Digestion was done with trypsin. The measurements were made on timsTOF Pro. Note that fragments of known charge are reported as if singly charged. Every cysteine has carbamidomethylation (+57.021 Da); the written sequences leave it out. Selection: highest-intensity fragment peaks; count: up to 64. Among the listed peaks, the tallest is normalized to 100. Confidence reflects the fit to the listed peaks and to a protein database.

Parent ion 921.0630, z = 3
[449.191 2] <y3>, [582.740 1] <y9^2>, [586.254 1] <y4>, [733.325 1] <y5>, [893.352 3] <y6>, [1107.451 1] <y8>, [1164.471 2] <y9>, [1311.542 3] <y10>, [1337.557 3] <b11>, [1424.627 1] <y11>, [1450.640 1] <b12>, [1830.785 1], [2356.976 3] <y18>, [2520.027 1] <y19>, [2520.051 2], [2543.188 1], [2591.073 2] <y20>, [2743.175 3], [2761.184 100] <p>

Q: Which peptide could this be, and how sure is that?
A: GLAYCETHYNQLFGDVCFHCNR
P(correct): 0.99

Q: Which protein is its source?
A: LIM and senescent cell antigen-like-containing domain protein 1 (LIMS1, P48059), residues 236 to 257.

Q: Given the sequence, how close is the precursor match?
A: Calculated m/z 921.0617 implies an error of +1.5 ppm.